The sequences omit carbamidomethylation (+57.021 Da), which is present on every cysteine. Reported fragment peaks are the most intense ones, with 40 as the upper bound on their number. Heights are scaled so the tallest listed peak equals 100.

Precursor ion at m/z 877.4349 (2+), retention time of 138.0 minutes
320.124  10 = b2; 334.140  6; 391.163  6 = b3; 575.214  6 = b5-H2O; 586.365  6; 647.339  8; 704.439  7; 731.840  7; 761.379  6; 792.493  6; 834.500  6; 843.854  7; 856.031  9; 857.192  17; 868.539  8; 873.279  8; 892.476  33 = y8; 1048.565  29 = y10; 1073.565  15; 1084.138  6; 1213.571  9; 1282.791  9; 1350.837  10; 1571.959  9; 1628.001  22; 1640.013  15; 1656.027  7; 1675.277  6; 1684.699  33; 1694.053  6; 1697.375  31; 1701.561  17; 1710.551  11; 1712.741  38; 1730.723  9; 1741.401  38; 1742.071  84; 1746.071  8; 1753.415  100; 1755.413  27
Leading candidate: (+43.01)-EFADSLGVPFLETSAK (confidence 40%); else something unlisted (confidence 60%)
Measured neutral mass: 1752.855 Da

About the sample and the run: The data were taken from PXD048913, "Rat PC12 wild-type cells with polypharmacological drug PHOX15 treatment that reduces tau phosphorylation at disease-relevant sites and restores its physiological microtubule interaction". The sample was prepared from Rattus norvegicus. NGF-differentiated PC12 cells were lysed in 8 M urea, reduced, alkylated and digested with trypsin/Lys-C; phosphopeptides were enriched with TiO2. Nano-LC on a PepMap C18 column, 180 min gradient, Q Exactive, label-free quantification. The protein sample was treated with trypsin for digestion. Spectra were acquired on Q Exactive.